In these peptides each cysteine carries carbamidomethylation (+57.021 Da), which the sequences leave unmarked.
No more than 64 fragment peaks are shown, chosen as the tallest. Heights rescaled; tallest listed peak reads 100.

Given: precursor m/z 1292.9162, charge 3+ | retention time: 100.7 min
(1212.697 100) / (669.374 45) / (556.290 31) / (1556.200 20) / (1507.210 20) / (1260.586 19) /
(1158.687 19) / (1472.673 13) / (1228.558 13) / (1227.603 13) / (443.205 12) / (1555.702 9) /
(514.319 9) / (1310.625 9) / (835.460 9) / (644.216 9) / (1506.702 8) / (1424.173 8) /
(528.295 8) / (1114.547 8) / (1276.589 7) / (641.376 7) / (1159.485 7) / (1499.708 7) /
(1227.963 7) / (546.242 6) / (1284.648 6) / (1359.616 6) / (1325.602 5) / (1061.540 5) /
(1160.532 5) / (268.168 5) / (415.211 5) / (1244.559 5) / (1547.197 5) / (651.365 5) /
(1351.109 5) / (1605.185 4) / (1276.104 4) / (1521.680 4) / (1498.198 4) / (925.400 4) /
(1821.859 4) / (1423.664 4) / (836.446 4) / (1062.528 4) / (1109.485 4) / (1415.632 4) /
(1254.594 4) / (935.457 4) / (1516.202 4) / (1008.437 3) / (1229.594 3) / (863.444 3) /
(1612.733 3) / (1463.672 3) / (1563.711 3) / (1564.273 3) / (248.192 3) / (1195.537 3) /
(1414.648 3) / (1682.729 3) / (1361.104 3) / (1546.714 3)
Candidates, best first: {"SFAHLLPS(ph)PEPS(ph)PEGSYVGQHSQGLGGHYADSYLK(+4)": "85%"}
Mass error: +2.5 ppm; Matched intensity: 45%; Bond coverage: 11 of 34; Source protein: Isoform 2 of Ribonucleoprotein PTB-binding 1 (RAVER1, Q8IY67-2); Neutral mass: 3875.727 Da
Explained peaks: y_4 = 514.319, y_7 = 863.444, y_10 = 1114.547, y_12 = 1284.648, y_17 = 1821.859, y_23^2 = 1227.603, y_25^2 = 1359.616, y_27^2 = 1472.673, b_4 = 443.205, b_5 = 556.290, b_6 = 669.374, y_25-98^2 = 1310.625, y_25-17^2 = 1351.109, y_26-17^2 = 1415.632, y_27-98^2 = 1423.664, y_27-18^2 = 1463.672, y_29-98^2 = 1555.702, b_6-18 = 651.365, b_8-98 = 835.460, b_10-98 = 1061.540, b_12-98 = 1325.602, b_24-98^2 = 1276.589, a_4 = 415.211, a_5 = 528.295, a_6 = 641.376, y_27-98^2 M+1 = 1424.173, y_29-98^2 M+1 = 1556.200

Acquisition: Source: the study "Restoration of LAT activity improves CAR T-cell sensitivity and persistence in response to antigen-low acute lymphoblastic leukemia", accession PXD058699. The specimen is from Homo sapiens. Digestion enzyme: trypsin. Which instrument and fragmentation? Q Exactive HF-X and HCD.